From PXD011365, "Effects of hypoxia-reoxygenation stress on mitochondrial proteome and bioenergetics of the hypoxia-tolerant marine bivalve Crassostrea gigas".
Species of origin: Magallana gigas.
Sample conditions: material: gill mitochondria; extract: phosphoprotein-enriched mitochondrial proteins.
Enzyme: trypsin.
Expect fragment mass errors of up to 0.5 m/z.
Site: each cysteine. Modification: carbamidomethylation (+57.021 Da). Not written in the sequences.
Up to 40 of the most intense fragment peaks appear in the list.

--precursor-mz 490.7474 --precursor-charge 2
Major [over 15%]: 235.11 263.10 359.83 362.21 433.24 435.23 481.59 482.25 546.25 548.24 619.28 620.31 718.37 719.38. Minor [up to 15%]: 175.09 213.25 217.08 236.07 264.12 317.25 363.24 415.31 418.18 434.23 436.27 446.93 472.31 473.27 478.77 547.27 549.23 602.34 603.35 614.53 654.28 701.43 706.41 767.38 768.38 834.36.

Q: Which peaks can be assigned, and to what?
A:
ion	m/z
a2	235.11
b2	263.10
y6^2	359.83
b3	362.21
b3 isotope	363.24
b4-H2O	415.31
y3-NH3	418.18
b4	433.24
b4 isotope	434.23
y3	435.23
y3 isotope	436.27
p-H2O^2	481.59
b5	546.25
b5 isotope	547.27
y4	548.24
y4 isotope	549.23
y5-NH3	602.34
y5	619.28
y5 isotope	620.31
y6-NH3	701.43
b6	706.41
y6	718.37
y6 isotope	719.38
b7	834.36

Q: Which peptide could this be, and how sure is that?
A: DFVALCQK
Reliability: 99%

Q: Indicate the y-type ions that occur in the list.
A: y3, y4, y5 and y6.

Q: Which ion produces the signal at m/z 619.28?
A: The ion at m/z 619.28 is y5, corresponding to the last 5 residues (ALCQK), charge 1+.

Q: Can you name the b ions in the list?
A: b2, b3, b4, b5, b6 and b7.

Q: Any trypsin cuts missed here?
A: The peptide contains none.